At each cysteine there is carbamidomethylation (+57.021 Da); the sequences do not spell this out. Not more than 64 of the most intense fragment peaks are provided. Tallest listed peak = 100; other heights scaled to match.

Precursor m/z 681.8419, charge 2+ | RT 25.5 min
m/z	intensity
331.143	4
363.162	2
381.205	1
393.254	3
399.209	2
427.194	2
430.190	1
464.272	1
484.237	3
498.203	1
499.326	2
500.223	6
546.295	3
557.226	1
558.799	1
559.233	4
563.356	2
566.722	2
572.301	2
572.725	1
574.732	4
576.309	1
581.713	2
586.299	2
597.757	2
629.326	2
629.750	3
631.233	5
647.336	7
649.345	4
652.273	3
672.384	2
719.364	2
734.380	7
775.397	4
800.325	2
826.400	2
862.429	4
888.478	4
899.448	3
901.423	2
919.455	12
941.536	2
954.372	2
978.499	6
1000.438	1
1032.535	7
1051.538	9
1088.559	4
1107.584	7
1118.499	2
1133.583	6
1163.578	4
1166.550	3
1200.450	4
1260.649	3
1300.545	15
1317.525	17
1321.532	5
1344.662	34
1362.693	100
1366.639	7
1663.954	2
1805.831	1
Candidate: QAMLGQSTEELR
Confidence in the match: fairly high
Modified residues: none; Molecular formula: C55H95N17O21S; Monoisotopic mass: 1361.6609 Da; Matched intensity: 15%; Bonds covered: 7 of 11; From protein: Apolipoprotein E (APOE, P02649); Location: 141-152; Species: Homo sapiens; Observed mass: 1361.669 Da; Order not shown by the fragments: Q1-A2, E9-R12
Assigned peaks: 331.143: b3 | 427.194: b4-NH3 | 546.295: y4 | 629.326: y5-H2O | 647.336: y5 | 734.380: y6 | 862.429: y7 | 901.423: y8-H2O | 919.455: y8 | 1032.535: y9 | 1163.578: y10

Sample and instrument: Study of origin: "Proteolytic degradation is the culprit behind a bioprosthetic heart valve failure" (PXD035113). The sample derives from Homo sapiens. The protein sample was treated with trypsin for digestion. Spectrometer: maXis.